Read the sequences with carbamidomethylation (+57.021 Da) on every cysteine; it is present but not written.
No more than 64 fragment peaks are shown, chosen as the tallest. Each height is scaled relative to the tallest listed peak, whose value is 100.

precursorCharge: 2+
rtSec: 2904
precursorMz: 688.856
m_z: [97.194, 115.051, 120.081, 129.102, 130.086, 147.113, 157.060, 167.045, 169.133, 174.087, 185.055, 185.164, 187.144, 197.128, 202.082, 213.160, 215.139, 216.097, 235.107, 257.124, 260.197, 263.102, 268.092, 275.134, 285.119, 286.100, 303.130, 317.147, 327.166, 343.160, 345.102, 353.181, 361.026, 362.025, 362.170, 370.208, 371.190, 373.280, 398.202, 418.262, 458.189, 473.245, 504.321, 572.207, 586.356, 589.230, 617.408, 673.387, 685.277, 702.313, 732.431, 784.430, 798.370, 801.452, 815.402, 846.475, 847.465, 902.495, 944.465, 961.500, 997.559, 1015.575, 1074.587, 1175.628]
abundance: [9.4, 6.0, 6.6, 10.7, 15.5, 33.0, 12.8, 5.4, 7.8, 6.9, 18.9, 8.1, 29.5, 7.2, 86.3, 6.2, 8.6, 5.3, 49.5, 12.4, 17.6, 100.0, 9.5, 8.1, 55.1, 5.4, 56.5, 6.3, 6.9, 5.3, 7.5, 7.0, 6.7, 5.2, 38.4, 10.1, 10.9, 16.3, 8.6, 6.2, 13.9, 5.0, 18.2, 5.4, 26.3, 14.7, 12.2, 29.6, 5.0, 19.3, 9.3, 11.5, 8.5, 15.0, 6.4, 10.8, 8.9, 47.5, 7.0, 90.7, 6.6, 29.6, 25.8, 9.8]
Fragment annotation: 147.113 is y1 +K; 418.262 is y4 +SLA; 586.356 is y6 +PA; 673.387 is y7 +S; 801.452 is y8 +Q; 902.495 is y9 +T; 129.102 is y1-H2O; 130.086 is y1-NH3
Suggested sequence: DIVM[+15.9949]TQSPASLAK, confident
Theoretical neutral mass: 1375.7017 Da
Intensity explained: 16%
Source protein: Ig-like domain-containing protein (G3U8N1)
Location: 30-42
Organism: Loxodonta africana
Measured neutral mass: 1375.697 Da
Specificity: one end was not made by the enzyme
Order taken from the database: D1-M4, P8-A9, S10-A12

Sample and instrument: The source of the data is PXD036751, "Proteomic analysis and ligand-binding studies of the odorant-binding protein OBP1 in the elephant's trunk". The sample derives from Loxodonta africana. Proteomic characterisation of proteins in African elephant trunk wash, focused on the odorant-binding protein OBP1 and its post-translational modifications (acetylation, phosphorylation, O-glycosylation). Trunk wash proteins were separated by SDS-PAGE or anion-exchange chromatography and analysed by nanoLC-MS/MS; recombinant OBP1 expressed in Pichia pastoris was compared for modifications and ligand binding. The peptides come from proteins digested with trypsin. Run on Q Exactive Plus, fragmented with HCD.